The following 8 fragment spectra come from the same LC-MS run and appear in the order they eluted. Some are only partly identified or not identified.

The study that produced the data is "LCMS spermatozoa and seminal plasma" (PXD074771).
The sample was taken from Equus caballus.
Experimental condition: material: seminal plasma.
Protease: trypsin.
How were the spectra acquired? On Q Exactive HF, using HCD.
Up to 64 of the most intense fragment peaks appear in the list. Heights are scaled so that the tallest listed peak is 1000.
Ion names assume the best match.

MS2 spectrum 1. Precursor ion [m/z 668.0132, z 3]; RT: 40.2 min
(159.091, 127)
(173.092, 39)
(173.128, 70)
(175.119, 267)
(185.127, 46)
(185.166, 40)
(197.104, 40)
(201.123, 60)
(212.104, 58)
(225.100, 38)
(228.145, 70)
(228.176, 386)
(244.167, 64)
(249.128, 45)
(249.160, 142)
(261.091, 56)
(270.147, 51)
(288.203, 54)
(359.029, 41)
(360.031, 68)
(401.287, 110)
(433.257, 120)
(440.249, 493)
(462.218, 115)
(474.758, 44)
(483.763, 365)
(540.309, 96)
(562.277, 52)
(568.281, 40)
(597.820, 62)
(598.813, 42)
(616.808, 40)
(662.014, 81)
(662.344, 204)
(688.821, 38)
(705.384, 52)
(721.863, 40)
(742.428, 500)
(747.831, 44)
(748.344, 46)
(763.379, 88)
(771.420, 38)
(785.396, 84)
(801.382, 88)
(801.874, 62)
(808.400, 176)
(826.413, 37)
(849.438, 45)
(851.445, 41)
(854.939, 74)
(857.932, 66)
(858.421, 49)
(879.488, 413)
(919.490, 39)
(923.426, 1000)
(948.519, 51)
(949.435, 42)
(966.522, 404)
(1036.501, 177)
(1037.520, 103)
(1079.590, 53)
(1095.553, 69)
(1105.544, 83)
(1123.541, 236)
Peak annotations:
- internal IS-CO, 173.128
- y1, 175.119
- internal SH-CO, 197.104
- internal IS, 201.123
- internal SH, 225.100
- a2, 249.160
- y2, 288.203
- y3, 401.287
- b3, 433.257
- y7^2, 440.249
- b7^2, 462.218
- y8-H2O^2, 474.758
- y8^2, 483.763
- y9^2, 540.309
- b9^2, 562.277
- y10^2, 597.820
- p-H2O^3, 662.014
- p-NH3^3, 662.344
- y6, 742.428
- y13^2, 785.396
- b13^2, 801.382
- b6, 808.400
- y14-NH3^2, 854.939
- y7, 879.488
- b7, 923.426
- y8-H2O, 948.519
- y8, 966.522
- b8, 1036.501
- y9, 1079.590
- a9, 1095.553
- b9-H2O, 1105.544
- b9, 1123.541
Peptide call: YLRPYDDISHD[-18.0106]LMLLR
Estimated probability: 0.85

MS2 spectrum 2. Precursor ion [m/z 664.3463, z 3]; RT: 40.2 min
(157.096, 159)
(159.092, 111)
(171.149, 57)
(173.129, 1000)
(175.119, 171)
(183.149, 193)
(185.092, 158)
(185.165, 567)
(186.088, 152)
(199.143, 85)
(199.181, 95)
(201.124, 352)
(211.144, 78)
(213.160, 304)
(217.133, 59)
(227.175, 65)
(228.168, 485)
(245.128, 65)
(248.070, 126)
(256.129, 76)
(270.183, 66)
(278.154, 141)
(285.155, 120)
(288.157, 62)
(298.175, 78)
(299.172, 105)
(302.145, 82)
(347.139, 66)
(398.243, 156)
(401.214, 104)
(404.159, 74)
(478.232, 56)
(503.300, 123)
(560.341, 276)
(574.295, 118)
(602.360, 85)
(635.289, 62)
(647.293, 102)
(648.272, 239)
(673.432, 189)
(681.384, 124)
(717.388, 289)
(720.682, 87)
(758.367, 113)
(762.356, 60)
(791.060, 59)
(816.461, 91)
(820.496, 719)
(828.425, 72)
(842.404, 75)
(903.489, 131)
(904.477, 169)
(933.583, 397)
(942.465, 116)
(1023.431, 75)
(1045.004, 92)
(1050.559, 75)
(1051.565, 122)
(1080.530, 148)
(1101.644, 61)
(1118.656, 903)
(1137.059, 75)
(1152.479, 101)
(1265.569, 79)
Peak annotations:
- y1, 175.119
- a2, 199.181
- b2, 227.175
- y5, 602.360
- y6, 717.388
- y7, 816.461
- b8, 842.404
- y8, 903.489
- y9, 1050.559
Peptide call: ILSQNNN[+0.9840]GVFSVDVTNLR
Estimated probability: 0.60
Other contenders: ILSQNN[+0.9840]NGVFSVDVTNLR, 0.15; ILSQN[+0.9840]NNGVFSVDVTNLR, 0.10

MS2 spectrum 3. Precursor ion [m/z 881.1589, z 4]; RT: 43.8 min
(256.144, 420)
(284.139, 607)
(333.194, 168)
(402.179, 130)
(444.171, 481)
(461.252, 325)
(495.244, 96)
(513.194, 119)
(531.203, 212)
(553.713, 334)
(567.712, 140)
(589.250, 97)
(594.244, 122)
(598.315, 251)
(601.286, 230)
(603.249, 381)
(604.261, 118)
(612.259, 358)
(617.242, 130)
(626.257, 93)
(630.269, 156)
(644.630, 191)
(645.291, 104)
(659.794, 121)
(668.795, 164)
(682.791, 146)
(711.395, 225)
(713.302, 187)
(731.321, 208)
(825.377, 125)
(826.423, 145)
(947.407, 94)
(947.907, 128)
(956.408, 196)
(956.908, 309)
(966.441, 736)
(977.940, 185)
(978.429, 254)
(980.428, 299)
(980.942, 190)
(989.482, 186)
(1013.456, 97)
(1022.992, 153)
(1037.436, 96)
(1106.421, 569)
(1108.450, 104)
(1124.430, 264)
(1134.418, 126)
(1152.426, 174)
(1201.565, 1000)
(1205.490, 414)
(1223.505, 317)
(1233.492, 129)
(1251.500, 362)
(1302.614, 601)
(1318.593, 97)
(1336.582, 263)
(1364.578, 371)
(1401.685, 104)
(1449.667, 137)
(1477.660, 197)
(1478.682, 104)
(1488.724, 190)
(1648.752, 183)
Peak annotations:
- internal PW-CO, 256.144
- internal PW, 284.139
- y2, 333.194
- b3, 402.179
- internal PWC[+57.0215], 444.171
- y4, 461.252
- y8^2, 495.244
- internal PWC[+57.0215]S, 531.203
- b10-H2O^2, 567.712
- y5, 598.315
- y10^2, 601.286
- internal PDYDL, 604.261
- b11-H2O^2, 617.242
- b11^2, 626.257
- internal PWC[+57.0215]SV, 630.269
- y16^3, 644.630
- b12^2, 682.791
- y6, 711.395
- internal PWC[+57.0215]SVT, 731.321
- y7, 826.423
- y16^2, 966.441
- y8, 989.482
- y17^2, 1022.992
- a10, 1124.430
- b10-H2O, 1134.418
- b10, 1152.426
- y10, 1201.565
- a11, 1223.505
- b11-H2O, 1233.492
- b11, 1251.500
- y11, 1302.614
- a12, 1336.582
- b12, 1364.578
- y12, 1401.685
- a13, 1449.667
- b13, 1477.660
- y13, 1488.724
- y14, 1648.752
Peptide call: TYHTC[+57.0215]TTDGS[+27.9949]VLLIPWC[+57.0215]SVTPDYDLHGAWK
Estimated probability: 0.20
Other contenders: TYHT[+27.9949]C[+57.0215]TTDGSVLLIPWC[+57.0215]SVTPDYDLHGAWK, 0.20; TYHTC[+57.0215]T[+27.9949]TDGSVLLIPWC[+57.0215]SVTPDYDLHGAWK, 0.20; TYHTC[+57.0215]TT[+27.9949]DGSVLLIPWC[+57.0215]SVTPDYDLHGAWK, 0.20

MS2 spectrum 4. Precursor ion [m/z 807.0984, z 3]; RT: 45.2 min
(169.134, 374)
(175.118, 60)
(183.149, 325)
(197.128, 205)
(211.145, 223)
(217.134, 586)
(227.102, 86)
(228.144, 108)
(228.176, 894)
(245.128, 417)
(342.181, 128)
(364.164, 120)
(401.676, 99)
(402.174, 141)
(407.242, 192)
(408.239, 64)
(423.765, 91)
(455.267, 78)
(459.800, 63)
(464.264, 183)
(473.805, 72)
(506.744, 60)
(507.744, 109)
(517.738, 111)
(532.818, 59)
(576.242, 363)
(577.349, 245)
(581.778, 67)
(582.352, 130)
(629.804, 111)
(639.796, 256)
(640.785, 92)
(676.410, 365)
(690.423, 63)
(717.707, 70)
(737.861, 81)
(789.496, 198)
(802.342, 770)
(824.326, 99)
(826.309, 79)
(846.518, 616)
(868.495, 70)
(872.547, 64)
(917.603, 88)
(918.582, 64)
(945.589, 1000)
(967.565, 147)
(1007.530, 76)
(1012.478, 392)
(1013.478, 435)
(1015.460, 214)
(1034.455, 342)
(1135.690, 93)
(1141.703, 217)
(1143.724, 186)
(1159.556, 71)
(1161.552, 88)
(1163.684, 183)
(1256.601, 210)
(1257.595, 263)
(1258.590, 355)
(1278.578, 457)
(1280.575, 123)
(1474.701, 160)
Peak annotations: none
Peptide call: no reliable match

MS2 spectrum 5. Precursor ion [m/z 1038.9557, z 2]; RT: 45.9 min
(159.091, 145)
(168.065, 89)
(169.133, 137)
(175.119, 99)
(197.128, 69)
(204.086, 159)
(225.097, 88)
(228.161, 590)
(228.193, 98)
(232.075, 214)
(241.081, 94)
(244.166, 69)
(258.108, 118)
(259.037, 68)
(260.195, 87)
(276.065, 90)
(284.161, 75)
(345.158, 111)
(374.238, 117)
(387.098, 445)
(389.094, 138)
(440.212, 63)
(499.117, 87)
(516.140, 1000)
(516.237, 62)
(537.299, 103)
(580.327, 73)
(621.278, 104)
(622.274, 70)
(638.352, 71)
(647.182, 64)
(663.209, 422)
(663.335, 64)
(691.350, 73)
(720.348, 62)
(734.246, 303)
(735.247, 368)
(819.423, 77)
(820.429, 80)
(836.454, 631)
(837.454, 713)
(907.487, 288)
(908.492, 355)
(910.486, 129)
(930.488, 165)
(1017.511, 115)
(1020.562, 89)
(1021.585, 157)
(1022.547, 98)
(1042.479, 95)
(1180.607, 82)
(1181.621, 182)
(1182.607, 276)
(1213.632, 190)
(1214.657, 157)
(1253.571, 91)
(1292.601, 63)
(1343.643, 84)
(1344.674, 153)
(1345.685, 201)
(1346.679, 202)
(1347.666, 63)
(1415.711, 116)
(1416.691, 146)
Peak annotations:
- y2, 260.195
- b2, 276.065
- internal C[+57.0215]LA, 345.158
- y3, 374.238
- b3, 387.098
- b4-NH3, 499.117
- b4, 516.140
- y4, 537.299
- y5, 638.352
- b5, 663.209
- y11-H2O^2, 663.335
- b6, 734.246
- y7-NH3, 819.423
- y7-NH3 isotope, 820.429
- y7, 836.454
- y8, 907.487
- y9, 1020.562
- y10, 1180.607
- y11, 1343.643
Peptide call: C[+57.0215]DQ[-17.0265]EFAYC[+57.0215]LAPTTYNLK
Estimated probability: 0.75

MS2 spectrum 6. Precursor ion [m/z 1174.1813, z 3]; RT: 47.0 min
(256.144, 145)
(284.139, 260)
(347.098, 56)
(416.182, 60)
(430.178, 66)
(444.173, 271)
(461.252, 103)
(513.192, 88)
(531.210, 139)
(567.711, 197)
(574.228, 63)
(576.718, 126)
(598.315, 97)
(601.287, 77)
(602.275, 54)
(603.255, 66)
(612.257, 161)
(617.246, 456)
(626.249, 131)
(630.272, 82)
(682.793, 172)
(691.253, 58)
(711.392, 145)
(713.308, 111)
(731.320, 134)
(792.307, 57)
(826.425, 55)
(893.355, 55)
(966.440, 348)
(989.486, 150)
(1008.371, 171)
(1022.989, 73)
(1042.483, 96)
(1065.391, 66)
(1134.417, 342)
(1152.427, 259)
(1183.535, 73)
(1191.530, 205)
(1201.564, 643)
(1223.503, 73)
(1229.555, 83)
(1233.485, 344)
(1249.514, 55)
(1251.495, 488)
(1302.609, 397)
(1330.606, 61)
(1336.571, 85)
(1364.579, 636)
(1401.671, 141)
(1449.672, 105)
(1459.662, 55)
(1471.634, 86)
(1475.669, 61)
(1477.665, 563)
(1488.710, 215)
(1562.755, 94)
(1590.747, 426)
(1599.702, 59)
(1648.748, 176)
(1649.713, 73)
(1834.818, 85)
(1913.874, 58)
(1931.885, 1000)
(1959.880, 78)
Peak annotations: none
Peptide call: unidentified

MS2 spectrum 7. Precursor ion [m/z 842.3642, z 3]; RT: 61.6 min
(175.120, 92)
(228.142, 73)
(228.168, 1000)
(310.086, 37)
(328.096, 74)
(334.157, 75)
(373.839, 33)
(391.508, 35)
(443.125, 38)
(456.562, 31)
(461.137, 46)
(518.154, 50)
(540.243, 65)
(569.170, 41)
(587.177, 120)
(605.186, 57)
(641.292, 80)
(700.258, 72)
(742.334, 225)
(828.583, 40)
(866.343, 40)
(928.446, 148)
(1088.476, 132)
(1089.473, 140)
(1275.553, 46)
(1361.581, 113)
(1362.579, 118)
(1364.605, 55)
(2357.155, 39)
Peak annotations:
- y1, 175.120
- b3-H2O, 328.096
- internal FW, 334.157
- b4-H2O, 443.125
- b4, 461.137
- b5, 518.154
- y4, 540.243
- b6-H2O, 587.177
- b6, 605.186
- y5, 641.292
- b7-H2O, 700.258
- y6, 742.334
- y8, 928.446
- y9, 1088.476
- y9 isotope, 1089.473
- y11, 1361.581
- y11 isotope, 1362.579
Peptide call: C[+39.9949]TTDGSLFWISWC[+57.0215]SVTTSYDR
Estimated probability: 0.70

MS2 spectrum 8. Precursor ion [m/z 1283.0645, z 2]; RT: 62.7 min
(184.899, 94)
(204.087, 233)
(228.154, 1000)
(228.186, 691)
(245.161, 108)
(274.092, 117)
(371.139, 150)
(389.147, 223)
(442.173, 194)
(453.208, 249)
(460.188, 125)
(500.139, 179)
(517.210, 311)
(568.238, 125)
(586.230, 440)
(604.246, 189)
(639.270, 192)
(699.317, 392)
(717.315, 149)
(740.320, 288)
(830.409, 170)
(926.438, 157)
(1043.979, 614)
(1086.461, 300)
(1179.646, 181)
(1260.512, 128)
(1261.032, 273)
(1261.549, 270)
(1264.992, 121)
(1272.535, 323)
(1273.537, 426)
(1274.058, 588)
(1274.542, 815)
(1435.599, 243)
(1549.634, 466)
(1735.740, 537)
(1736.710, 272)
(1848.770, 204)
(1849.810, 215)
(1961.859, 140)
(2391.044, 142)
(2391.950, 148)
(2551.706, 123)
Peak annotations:
- b3-H2O, 371.139
- b3, 389.147
- b4-H2O, 442.173
- y3, 453.208
- b4, 460.188
- b5, 517.210
- y4, 568.238
- b6-H2O, 586.230
- b6, 604.246
- y5, 639.270
- b7-H2O, 699.317
- b7, 717.315
- y6, 740.320
- b8, 830.409
- y8, 926.438
- y9, 1086.461
- y10, 1272.535
- y10 isotope, 1273.537
- p-H2O^2, 1274.058
- p-NH3^2, 1274.542
- y11, 1435.599
- y12, 1549.634
- y13, 1735.740
- y14, 1848.770
- y15, 1961.859
- b20, 2391.044
Peptide call: [+26.0157]-C[+57.0215]TTAGSLLWNYWC[+57.0215]SVTADYDR
Estimated probability: 0.90